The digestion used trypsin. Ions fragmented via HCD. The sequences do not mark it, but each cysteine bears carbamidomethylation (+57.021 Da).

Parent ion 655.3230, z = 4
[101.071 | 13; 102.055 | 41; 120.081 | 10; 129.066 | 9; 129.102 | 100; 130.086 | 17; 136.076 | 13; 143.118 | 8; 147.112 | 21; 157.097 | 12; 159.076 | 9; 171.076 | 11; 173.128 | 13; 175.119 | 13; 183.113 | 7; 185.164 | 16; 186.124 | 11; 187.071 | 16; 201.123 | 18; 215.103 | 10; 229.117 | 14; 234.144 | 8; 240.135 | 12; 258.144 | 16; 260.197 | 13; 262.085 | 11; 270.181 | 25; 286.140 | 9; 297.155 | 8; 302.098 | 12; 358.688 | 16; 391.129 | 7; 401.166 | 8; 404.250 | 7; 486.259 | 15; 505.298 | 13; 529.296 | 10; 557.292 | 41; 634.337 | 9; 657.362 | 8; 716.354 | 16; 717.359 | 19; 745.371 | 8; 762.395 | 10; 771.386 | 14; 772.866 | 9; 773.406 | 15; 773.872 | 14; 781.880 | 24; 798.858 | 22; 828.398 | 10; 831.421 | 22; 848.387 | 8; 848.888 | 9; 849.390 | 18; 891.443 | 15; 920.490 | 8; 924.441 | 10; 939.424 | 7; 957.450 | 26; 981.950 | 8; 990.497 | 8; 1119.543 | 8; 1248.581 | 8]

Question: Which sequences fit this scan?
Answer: KEDIAVN(+0.98)GEVEGKEEVEQETKEK [0.99]

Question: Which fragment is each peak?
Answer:
m/z 147.112: y1
m/z 404.250: y3
m/z 505.298: y4
m/z 634.337: y5
m/z 762.395: y6
m/z 891.443: y7
m/z 990.497: y8
m/z 1119.543: y9
m/z 1248.581: y10
m/z 717.359: y12++
m/z 781.880: y13++
m/z 831.421: y14++
m/z 924.441: y16++
m/z 981.950: y17++
m/z 258.144: b2
m/z 486.259: b4
m/z 557.292: b5
m/z 771.386: b7
m/z 828.398: b8
m/z 957.450: b9
m/z 129.102: y1-H2O
m/z 130.086: y1-NH3
m/z 745.371: y6-NH3
m/z 772.866: y13-H2O++
m/z 240.135: b2-H2O
m/z 939.424: b9-H2O
m/z 529.296: a5
m/z 286.140: int(AVN(+0.98))
m/z 302.098: int(N(+0.98)GE)
m/z 401.166: int(VN(+0.98)GE)
m/z 101.071: Q immonium
m/z 102.055: E immonium

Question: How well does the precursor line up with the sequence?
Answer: Computed m/z 655.3224, giving +0.9 ppm error.

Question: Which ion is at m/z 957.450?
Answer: Identity of m/z 957.450: b9 - the first 9 residues (KEDIAVNGE), charge 1+.

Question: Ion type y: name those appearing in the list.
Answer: y1, y3, y4, y5, y6, y7, y8, y9, y10, y12, y13, y14, y16 and y17.

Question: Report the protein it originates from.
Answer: Neurofilament medium polypeptide (NEFM, P07197), residues 797 to 819.